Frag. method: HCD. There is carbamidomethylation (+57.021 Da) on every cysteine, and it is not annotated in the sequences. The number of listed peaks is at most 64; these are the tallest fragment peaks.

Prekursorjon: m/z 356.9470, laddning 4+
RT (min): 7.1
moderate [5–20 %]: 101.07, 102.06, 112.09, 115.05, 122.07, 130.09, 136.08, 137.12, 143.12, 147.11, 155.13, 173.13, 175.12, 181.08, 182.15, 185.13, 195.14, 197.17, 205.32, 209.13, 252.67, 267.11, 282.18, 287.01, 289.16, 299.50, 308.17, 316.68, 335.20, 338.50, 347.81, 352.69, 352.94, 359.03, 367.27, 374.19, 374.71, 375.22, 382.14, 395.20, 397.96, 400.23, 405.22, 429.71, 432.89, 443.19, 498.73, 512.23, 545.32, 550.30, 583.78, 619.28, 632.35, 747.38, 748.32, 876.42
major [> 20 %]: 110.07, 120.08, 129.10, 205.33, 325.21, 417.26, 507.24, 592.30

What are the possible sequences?
KLGIHEDSQNRK
Conf.: 99%
Not ruled out: none close

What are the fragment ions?
ion	m/z
imm. Q	101.07
imm. E	102.06
imm. H	110.07
imm. R-NH3	112.09
y1-H2O	129.10
y1-NH3	130.09
y1	147.11
y3^2+	209.13
int(HE)	267.11
b3-NH3	282.18
int(GIH)	308.17
y5^2+	316.68
y8^3+	338.50
precursor-NH3^4+	352.69
precursor-NH3^4+ isotope	352.94
y6^2+	374.19
int(HED)	382.14
y10^3+	395.20
y3-NH3	400.23
y3	417.26
y7-H2O^2+	429.71
y11^3+	432.89
y8-NH3^2+	498.73
y8^2+	507.24
y4	545.32
y10-NH3^2+	583.78
y10^2+	592.30
y5	632.35
y6	747.38
y7	876.42